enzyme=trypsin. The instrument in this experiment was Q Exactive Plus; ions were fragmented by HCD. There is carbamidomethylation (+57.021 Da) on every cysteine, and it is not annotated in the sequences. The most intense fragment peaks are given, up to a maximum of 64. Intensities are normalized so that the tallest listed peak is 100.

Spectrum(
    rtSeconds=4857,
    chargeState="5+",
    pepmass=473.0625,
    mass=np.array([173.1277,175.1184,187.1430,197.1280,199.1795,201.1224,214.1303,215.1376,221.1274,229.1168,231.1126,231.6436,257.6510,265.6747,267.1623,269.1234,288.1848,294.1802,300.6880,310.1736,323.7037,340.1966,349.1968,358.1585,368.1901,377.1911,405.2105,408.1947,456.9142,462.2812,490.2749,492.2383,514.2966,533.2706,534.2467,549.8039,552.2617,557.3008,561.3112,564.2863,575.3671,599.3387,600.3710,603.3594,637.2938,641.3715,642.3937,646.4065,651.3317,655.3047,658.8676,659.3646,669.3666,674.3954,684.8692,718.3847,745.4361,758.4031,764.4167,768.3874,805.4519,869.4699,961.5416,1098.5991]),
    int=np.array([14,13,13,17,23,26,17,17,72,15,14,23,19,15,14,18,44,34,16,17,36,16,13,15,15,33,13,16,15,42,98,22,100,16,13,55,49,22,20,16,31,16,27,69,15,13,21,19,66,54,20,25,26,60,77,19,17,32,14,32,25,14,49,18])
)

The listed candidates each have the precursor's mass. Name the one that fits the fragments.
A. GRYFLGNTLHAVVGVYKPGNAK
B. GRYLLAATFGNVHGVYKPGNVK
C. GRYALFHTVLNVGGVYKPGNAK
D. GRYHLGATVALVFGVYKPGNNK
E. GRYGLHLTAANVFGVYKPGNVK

(B)
b and y ions matched in the spectrum: 2 for A, 17 for B, 5 for C, 2 for D and 7 for E.

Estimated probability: 0.99
Annotated peaks: b(2) = 214.1303, y(5)(2+) = 257.6510, int PGN = 269.1234, a(3) = 349.1968, int PGNV = 368.1901, b(3) = 377.1911, int GNVH = 408.1947, y(13)(3+) = 456.9142, a(4) = 462.2812, b(4) = 490.2749, y(5) = 514.2966, y(10)(2+) = 549.8039, a(5) = 575.3671, y(11)(2+) = 599.3387, b(5) = 603.3594, y(6) = 642.3937, b(6) = 674.3954, y(13)(2+) = 684.8692, b(7) = 745.4361, y(14)(2+) = 758.4031, y(7) = 805.4519, y(9) = 961.5416, y(10) = 1098.5991